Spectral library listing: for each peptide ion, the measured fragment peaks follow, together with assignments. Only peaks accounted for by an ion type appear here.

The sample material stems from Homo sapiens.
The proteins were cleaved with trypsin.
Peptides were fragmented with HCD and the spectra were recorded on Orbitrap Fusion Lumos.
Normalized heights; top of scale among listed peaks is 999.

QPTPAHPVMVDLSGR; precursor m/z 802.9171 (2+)
* 158.093 <25> (y1-NH3)
* 175.120 <69> (y1)
* 208.109 <102> (b2-H2O)
* 226.120 <35> (b2)
* 302.149 <28> (y3-NH3)
* 306.158 <42> (int(PAH))
* 309.158 <44> (b3-H2O)
* 310.143 <25> (b3-NH3)
* 328.169 <28> (int(PVM))
* 407.199 <63> (b4-NH3)
* 432.260 <252> (y4)
* 478.234 <59> (b5-NH3)
* 542.269 <28> (int(PVMVD))
* 546.789 <59> (y10-H2O++)
* 547.289 <71> (y5)
* 555.795 <60> (y10++)
* 587.299 <208> (b11++)
* 614.309 <41> (b6-H2O)
* 615.294 <163> (b6-NH3)
* 639.840 <46> (y12++)
* 646.356 <28> (y6)
* 690.362 <32> (y13++)
* 760.365 <28> (y7-NH3)
* 777.398 <80> (y7)
* 793.916 <368> (parent-H2O++)
* 794.412 <732> (parent-NH3++)
* 811.416 <36> (b8-NH3)
* 876.467 <62> (y8)
* 942.458 <27> (b9-NH3)
* 955.506 <25> (y9-H2O)
* 956.499 <29> (y9-NH3)
* 973.521 <999> (y9)
* 1110.580 <122> (y10)
* 1155.567 <49> (b11-H2O)
* 1156.559 <88> (b11-NH3)
* 1181.616 <42> (y11)
* 1278.672 <161> (y12)
* 1379.719 <72> (y13)
Probability correct: 0.99